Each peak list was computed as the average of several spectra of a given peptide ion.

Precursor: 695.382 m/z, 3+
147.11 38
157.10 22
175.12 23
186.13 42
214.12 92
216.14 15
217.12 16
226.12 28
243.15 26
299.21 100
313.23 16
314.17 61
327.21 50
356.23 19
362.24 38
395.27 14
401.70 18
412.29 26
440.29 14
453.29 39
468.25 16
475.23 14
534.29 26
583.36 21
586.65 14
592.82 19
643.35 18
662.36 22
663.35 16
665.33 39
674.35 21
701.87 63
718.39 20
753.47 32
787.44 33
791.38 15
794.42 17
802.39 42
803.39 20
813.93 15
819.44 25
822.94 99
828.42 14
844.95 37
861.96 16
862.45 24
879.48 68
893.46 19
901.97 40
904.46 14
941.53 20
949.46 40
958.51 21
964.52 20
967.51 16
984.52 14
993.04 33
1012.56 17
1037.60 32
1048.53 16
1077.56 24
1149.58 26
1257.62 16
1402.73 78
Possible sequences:
  VGGLLGGKPGVTVFHMGDSKK: 99%
Formula: C93H154N26O26S; Calculated monoisotopic mass: 2083.1248 Da; Cleavages seen: 15 of 20; Protein match: Isoaspartyl dipeptidase (iadA, P39377); Taxon: Escherichia coli
Annotation: y1 (147.11), b2 (157.10), a3 (186.13), b3 (214.12), int SK (216.14), int GGK (243.15), a4 (299.21), b4 (327.21), int LGGK (356.23), y3 (362.24), y7++ (401.70), a5 (412.29), b5 (440.29), y8++ (475.23), y5 (534.29), y19+++ (643.35), y20+++ (662.36), y6 (665.33), y13++ (701.87), y15++ (794.42), y7 (802.39), y7 13C (803.39), y16-H2O++ (813.93), y16++ (822.94), b18++ (861.96), b18++ 13C (862.45), y17++ (879.48), y8 (949.46), y20-NH3++ (984.52), y20++ (993.04), y9 (1048.53), y10 (1149.58), y13 (1402.73)

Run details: The sample derives from Escherichia coli. Dissociation method: HCD.